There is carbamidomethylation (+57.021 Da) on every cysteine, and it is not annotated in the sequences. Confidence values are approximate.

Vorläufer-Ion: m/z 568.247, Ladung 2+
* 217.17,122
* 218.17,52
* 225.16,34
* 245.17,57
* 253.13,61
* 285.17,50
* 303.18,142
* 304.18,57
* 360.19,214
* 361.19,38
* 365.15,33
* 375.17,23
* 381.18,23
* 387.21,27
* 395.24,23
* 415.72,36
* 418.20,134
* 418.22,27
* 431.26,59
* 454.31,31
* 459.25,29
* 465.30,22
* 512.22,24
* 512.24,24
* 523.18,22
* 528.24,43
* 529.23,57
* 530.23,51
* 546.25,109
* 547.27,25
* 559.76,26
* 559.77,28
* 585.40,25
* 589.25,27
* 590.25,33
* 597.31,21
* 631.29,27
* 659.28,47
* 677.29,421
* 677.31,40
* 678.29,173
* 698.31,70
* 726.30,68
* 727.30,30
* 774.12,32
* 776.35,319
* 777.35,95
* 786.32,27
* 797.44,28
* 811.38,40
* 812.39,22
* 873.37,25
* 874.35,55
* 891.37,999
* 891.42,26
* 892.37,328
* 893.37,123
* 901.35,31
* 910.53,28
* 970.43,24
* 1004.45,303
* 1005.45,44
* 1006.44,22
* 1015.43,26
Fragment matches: 303.18 y2 +HF | 418.20 y3 +D | 546.25 y4 +Q | 677.29 y5 +M | 776.35 y6 +V | 891.37 y7 +D | 1004.45 y8 +L | 245.17 b2 +ML | 360.19 b3 +D | 459.25 b4 +V | 590.25 b5 +M | 970.43 b8 +QDH | 285.17 y2-H2O | 528.24 y4-H2O | 529.23 y4-NH3 | 659.28 y5-H2O | 873.37 y7-H2O | 874.35 y7-NH3 | 217.17 a2 | 431.26 a4 | 361.19 b3 iso1 | 547.27 y4 iso1 | 777.35 y6 iso1 | 1005.45 y8 iso1
Top candidate: MLDVMQDHF, secure
Mods: none
Theoretical neutral mass: 1134.4838 Da
Matched intensity: 65%
Backbone bonds with an ion: 8 of 8
Source protein: Clusterin (CLU, P10909)
Location: 172-180
Species: Homo sapiens
Termini: one end was not made by the enzyme
Order not shown by the fragments: none

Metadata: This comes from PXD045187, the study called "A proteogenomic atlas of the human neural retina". organism=Homo sapiens. Sample conditions: material: neural retina; clinical group: healthy (no visual impairment). Digested with chymotrypsin. What were the spectra measured on? timsTOF Pro 2. Fragment tolerance: 0.5 m/z.